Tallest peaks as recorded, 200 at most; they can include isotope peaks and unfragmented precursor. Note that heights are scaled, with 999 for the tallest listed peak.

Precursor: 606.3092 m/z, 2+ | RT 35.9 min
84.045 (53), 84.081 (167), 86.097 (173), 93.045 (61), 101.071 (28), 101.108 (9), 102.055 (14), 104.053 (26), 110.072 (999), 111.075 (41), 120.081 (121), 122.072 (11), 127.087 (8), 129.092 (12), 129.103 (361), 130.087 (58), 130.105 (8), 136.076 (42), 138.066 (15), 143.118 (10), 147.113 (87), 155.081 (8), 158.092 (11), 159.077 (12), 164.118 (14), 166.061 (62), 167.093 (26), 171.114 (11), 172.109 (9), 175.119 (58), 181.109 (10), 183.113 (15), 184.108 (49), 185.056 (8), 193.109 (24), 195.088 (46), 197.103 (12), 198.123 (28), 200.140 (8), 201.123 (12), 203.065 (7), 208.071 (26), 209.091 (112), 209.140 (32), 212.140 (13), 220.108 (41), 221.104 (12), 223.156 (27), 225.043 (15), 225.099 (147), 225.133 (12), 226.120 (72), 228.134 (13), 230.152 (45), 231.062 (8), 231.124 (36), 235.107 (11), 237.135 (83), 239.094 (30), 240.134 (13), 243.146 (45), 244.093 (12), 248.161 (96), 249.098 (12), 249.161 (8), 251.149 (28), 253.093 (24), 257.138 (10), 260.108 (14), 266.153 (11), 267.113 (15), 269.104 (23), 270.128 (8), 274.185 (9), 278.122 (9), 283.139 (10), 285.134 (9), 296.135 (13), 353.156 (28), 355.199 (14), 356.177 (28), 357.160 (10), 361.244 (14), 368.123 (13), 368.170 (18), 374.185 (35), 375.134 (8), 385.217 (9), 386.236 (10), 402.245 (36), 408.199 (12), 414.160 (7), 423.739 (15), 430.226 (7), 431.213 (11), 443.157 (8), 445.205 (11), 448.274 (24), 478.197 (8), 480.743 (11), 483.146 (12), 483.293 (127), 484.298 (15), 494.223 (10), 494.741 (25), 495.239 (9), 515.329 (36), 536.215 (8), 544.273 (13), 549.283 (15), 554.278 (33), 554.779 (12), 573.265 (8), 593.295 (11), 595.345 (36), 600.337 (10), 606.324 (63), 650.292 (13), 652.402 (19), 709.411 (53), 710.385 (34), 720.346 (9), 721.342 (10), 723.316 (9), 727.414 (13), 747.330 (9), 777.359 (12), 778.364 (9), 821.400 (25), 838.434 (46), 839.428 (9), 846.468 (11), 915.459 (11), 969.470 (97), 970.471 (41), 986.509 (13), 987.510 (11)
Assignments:
147.113: y1 +K
248.161: y2 +T
361.244: y3 +I
448.274: y4 +S
595.345: y5 +F
838.434: y7 +QD
969.470: y8 +M
549.283: y9^2 +K
243.146: b2 +NK
374.185: b3 +M
129.103: y1-H2O
130.087: y1-NH3
230.152: y2-H2O
821.400: y7-NH3
225.133: b2-H2O
226.120: b2-NH3
356.177: b3-H2O
357.160: b3-NH3
375.134: int. MQD
84.045: imm(Q-NH3)
84.081: imm(K-NH3)
86.097: imm(L/I)
101.071: imm(Q)
101.108: imm(K)
104.053: imm(M)
120.081: imm(F)
130.105: y1-H2O+i
970.471: y8+i
Interpretation: NKMQDFSITK
Estimated probability: 99%
Mods: none | Molecular formula: C52H86N14O17S | Monoisotopic mass: 1210.6016 Da | Error: +1.8 ppm | Intensity explained: 34% | Protein's organism: Dreissena polymorpha

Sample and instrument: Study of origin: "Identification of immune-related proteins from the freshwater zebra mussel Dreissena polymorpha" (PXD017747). This one is from Dreissena polymorpha. Protein cleavage by trypsin. Mass spectrometer used: Q Exactive HF.